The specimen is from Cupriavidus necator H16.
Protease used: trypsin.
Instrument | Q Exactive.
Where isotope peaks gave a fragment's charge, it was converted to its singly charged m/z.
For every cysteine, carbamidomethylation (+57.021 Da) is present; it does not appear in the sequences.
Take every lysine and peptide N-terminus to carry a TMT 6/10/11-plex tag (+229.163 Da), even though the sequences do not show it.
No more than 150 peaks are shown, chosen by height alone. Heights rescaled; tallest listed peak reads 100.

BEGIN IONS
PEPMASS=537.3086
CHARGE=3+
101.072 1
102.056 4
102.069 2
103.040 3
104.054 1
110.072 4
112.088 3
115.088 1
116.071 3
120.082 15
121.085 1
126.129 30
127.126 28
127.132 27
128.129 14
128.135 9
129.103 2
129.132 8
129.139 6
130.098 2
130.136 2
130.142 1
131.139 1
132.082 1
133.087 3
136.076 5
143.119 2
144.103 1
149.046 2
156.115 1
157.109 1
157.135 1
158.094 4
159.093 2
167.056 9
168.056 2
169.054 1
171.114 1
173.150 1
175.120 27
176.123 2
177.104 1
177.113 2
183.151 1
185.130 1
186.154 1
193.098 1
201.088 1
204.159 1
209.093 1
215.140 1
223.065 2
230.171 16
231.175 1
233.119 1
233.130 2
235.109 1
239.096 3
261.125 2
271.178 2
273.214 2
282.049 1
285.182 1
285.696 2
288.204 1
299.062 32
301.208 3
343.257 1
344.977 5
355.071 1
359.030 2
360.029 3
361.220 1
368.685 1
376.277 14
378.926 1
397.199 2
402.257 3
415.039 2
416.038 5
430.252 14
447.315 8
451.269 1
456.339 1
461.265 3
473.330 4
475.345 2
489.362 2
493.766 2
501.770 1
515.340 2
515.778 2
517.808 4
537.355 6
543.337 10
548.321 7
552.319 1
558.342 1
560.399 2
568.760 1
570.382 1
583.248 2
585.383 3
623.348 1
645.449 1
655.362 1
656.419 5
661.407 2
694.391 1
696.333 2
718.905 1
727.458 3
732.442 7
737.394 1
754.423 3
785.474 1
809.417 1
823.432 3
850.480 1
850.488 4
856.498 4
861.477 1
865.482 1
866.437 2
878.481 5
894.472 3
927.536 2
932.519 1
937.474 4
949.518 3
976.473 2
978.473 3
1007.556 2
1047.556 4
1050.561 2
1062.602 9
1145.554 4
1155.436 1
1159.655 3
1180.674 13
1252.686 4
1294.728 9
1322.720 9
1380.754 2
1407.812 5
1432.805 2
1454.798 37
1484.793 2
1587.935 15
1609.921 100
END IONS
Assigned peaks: 175.120 [y1]; 288.204 [y2]; 451.269 [y3]; 548.321 [y4]; 661.407 [y5]; 732.442 [y6]; 1180.674 [y10]; 655.362 [y11 2+]; 301.208 [b1]; 430.252 [b2]; 543.337 [b3]; 656.419 [b4]; 727.458 [b5]; 878.481 [b6]; 949.518 [b7]; 1062.602 [b8]; 1159.655 [b9]; 1322.720 [b10]; 157.109 [y1-H2O]; 158.094 [y1-NH3]; 271.178 [y2-NH3]; 866.437 [y7-NH3]; 937.474 [y8-NH3]; 1050.561 [y9-NH3]; 273.214 [a1]; 402.257 [a2]; 515.340 [a3]; 850.488 [a6]; 1294.728 [a10]; 1609.921 [p]; 102.056 [imm. E]; 112.088 [imm. R-NH3]; 136.076 [imm. Y]; 230.171 [intact tag]; 126.129 [tag reporter]; 127.126 [tag reporter]; 127.132 [tag reporter]; 128.129 [tag reporter]; 128.135 [tag reporter]; 129.132 [tag reporter]; 129.139 [tag reporter]; 130.136 [tag reporter]; 130.142 [tag reporter]; 131.139 [tag reporter]; 176.123 [y1 M+1]; 231.175 [intact tag M+1]
Candidate: AEILAEALPYIR plus a sodium ion in place of a proton (+21.982 Da), site not determined
Match confidence: 0.90
Organism: Cupriavidus necator